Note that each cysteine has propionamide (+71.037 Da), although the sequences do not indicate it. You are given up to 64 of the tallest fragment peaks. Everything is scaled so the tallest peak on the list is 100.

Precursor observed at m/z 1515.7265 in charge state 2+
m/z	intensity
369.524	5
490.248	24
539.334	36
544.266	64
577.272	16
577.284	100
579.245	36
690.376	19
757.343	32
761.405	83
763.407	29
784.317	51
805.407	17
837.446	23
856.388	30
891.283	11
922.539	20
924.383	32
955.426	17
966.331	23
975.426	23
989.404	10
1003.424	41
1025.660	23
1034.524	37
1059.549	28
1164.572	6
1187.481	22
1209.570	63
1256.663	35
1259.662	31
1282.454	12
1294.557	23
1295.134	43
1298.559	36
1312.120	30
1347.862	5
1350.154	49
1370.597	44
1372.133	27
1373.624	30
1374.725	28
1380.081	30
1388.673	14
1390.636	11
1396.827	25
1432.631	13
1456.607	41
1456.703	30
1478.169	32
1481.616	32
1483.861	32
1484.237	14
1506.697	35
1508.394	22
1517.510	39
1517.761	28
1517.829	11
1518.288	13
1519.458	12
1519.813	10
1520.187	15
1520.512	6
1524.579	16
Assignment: no reliable match

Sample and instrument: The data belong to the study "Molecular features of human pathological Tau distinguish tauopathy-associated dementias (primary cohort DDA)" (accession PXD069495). The origin of the sample is Homo sapiens. Conditions of this sample: material: cerebral cortex; clinical group: chronic traumatic encephalopathy; extract: sarkosyl-insoluble fraction. Proteins were subjected to digestion with trypsin. Acquisition was done on timsTOF Pro.